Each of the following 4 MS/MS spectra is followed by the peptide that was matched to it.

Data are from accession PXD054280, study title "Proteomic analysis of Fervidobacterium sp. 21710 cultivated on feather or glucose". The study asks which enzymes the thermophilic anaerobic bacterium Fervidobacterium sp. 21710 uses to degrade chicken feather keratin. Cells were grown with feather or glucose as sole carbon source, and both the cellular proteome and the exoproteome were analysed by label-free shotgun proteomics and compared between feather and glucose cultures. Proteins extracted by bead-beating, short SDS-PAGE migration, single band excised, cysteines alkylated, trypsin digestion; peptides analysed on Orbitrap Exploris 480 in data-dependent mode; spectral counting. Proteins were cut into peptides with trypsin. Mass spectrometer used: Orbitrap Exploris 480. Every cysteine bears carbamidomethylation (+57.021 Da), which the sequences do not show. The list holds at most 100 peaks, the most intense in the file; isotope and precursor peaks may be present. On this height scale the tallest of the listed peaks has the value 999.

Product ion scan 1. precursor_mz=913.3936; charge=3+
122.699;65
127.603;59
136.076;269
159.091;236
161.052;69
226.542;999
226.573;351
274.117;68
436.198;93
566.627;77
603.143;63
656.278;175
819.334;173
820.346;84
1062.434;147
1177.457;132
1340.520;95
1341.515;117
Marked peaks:
| m/z | ion |
|---|---|
| 436.198 | y3 |
| 656.278 | y5 |
| 819.334 | y6 |
| 1062.434 | y8 |
| 1177.457 | y9 |
| 1340.520 | y10 |
| 274.117 | internal SW |
| 136.076 | imm. Y |
| 159.091 | imm. W |
| 1341.515 | y10 isotope |
Peptide matches:
#1 VMNGNFVTVYSWYDNEYGYTCR - probable, 90%
Calculated mass: 2737.1577 Da

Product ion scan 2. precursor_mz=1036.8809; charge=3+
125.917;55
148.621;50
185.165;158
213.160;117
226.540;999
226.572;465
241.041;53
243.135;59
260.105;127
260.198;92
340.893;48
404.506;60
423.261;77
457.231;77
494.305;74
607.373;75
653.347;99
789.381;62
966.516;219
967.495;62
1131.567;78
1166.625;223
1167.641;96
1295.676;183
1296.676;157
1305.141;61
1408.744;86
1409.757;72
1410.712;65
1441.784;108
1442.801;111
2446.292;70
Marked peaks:
| m/z | ion |
|---|---|
| 260.198 | y2 |
| 423.261 | y3 |
| 966.516 | y8 |
| 1166.625 | y10 |
| 1295.676 | y11 |
| 213.160 | b2 |
| 457.231 | b4 |
| 1441.784 | b13 |
| 653.347 | b6-H2O |
| 185.165 | a2 |
| 1296.676 | y11 isotope |
Peptide matches:
#1 VLDELTLTKADLEMQIESLTEELAYLK - probable, 90%
Calculated mass: 3107.6200 Da

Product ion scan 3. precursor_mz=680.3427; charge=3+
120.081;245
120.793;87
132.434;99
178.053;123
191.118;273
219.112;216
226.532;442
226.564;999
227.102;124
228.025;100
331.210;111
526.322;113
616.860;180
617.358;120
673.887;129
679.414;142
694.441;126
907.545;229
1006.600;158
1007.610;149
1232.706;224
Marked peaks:
| m/z | ion |
|---|---|
| 331.210 | y3 |
| 694.441 | y6 |
| 907.545 | y8 |
| 1006.600 | y9 |
| 1232.706 | y11 |
| 616.860 | y11(2+) |
| 673.887 | y12(2+) |
| 219.112 | b2 |
| 191.118 | a2 |
| 227.102 | internal PE |
| 120.081 | imm. F |
| 617.358 | y11(2+) isotope |
| 1007.610 | y9 isotope |
Peptide matches:
#1 AFANCENPEVNVHIIGVR - probable, 90%
Calculated mass: 2038.0054 Da

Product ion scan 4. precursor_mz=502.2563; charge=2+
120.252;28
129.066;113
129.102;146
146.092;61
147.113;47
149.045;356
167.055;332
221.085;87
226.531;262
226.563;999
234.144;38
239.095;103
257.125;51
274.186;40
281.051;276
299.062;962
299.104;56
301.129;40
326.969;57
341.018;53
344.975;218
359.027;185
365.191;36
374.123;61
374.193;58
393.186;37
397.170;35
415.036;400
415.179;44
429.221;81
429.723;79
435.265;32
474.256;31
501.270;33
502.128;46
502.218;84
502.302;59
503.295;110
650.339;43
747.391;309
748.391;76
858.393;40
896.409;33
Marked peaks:
| m/z | ion |
|---|---|
| 147.113 | y1 |
| 234.144 | y2 |
| 650.339 | y6 |
| 747.391 | y7 |
| 129.066 | b2 |
| 257.125 | b3 |
| 129.102 | y1-H2O |
| 365.191 | y7-H2O(2+) |
| 429.221 | y8-H2O(2+) |
| 429.723 | y8-H2O(2+) isotope |
| 748.391 | y7 isotope |
Peptide matches:
#1 GAQPSETVSK - probable, 85%
Calculated mass: 1002.4982 Da